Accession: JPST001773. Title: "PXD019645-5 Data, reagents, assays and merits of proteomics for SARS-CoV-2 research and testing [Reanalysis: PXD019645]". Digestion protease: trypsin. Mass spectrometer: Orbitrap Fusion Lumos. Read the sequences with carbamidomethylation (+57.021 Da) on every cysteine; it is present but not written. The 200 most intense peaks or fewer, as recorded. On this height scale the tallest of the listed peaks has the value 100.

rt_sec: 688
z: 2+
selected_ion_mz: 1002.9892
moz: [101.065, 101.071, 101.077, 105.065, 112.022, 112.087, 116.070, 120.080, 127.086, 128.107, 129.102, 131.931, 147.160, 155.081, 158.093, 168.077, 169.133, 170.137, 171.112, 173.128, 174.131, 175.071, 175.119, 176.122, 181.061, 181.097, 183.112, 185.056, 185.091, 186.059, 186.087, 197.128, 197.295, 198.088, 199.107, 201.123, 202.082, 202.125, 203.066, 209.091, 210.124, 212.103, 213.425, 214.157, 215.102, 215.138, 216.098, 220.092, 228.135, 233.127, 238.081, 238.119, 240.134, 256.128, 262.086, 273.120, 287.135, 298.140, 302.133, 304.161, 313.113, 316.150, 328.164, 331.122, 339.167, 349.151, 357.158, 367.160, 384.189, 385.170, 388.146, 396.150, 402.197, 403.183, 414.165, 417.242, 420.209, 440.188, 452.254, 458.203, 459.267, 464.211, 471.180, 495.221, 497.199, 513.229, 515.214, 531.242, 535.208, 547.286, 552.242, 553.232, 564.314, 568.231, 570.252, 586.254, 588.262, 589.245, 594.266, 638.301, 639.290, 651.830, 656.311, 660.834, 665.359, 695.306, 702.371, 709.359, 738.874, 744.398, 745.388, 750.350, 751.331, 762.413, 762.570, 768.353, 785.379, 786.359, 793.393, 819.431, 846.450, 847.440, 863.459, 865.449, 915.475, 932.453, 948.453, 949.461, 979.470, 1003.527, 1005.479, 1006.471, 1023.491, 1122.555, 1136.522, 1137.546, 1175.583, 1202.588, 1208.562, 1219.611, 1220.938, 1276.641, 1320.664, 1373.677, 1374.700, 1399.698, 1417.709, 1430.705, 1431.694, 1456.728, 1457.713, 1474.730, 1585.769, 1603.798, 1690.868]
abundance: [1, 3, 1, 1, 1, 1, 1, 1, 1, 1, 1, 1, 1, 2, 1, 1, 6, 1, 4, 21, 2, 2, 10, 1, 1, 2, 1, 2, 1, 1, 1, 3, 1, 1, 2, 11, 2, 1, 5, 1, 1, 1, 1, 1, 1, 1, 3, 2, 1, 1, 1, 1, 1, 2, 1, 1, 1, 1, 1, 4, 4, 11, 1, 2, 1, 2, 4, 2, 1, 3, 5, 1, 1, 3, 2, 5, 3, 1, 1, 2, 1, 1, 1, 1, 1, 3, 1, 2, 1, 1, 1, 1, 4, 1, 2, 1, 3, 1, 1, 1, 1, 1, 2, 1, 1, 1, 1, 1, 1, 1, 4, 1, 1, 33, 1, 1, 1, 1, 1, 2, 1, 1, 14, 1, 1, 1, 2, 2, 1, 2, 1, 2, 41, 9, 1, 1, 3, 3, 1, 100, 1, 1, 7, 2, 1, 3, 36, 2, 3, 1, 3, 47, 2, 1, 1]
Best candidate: TVDSQGPTPVCTPTFLER (99%)
PTMs: only the fixed ones | Precursor error: +0.8 ppm | Matched intensity: 84% | Cleavages seen: 16 of 17
What each peak is:
1219.611 y10
1474.730 y13
1023.491 y8
1417.709 y12
762.413 y6
173.128 a2
863.459 y7
201.123 b2
316.150 b3
175.119 y1
1122.555 y9
1320.664 y11
169.133 int. PV-CO
203.066 int. DS
417.242 y3
388.146 int. DSQG
564.314 y4
171.112 int. PT-CO
745.388 y6-NH3
357.158 int. PVC
304.161 y2
313.113 int. DSQ-H2O
1457.713 y13-NH3
197.128 int. PV
216.098 int. SQ
1202.588 y10-NH3
101.071 imm(Q)
1399.698 y12-H2O
385.170 b4-H2O
513.229 b5-H2O
403.183 b4
588.262 b6
199.107 int. PT
531.242 b5
256.128 int. GPT
458.203 int. TPVC
331.122 int. DSQ
155.081 int. GP
1585.769 y14-NH3
570.252 b6-H2O
1006.471 y8-NH3
175.071 int. DS-CO
181.097 int. PT-H2O
185.056 int. DS-H2O
174.131 a2 isotope
793.393 y14-NH3++
273.120 int. SQG
665.359 y5
215.102 int. VD
1005.479 y8-H2O
651.830 y11-H2O++
120.080 imm(F)
127.086 int. GP-CO
298.140 b3-H2O
384.189 int. QGPT
238.119 int. GPT-H2O
302.133 int. VDS
202.125 b2 isotope
547.286 y4-NH3
287.135 y2-NH3
198.088 int. SQ-H2O
262.086 int. CT
1456.728 y13-H2O
186.087 int. QG
786.359 b8
744.398 y6-H2O
183.112 b2-H2O
709.359 y12++
158.093 y1-NH3
768.353 b8-H2O
176.122 y1 isotope
660.834 y11++
112.087 imm(R-NH3)
170.137 int. PV-CO isotope